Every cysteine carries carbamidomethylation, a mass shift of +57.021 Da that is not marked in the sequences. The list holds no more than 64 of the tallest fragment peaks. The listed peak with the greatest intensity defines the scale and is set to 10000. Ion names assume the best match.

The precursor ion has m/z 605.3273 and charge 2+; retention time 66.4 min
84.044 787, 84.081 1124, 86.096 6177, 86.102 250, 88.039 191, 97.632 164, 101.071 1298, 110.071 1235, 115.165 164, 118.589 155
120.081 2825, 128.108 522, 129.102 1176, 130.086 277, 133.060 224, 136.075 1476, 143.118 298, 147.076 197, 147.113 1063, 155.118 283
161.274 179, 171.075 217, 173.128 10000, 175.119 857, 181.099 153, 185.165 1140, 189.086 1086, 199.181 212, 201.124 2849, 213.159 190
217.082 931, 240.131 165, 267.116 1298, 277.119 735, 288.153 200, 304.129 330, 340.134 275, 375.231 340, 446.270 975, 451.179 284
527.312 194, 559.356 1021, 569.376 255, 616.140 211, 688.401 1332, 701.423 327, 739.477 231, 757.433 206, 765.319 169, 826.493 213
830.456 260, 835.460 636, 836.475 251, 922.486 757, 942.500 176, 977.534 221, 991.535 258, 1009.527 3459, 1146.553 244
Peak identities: 84.044 Imm-E-H2O, 86.096 Imm-L/I, 120.081 Imm-F, 173.128 a2, 175.119 y1, 201.124 b2, 277.119 internal-FE, 288.153 b3, 375.231 y3, 446.270 y4, 451.179 internal-SSFE, 559.356 y5, 688.401 y6, 835.460 y7, 922.486 y8, 991.535 y9-H2O, 1009.527 y9
Candidate: TVSSFEIASLR (confidence 99%)
Calculated monoisotopic mass: 1208.6401 Da
Precursor mass error: -0.0 ppm
Matched intensity: 64%
Cleavages seen: 8 of 10
Residues whose order the peaks leave open: T1-V2, S9-L10

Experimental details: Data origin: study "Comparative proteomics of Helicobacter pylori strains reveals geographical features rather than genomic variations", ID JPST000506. Experimental condition: organism: Helicobacter pylori. Cleaved with trypsin.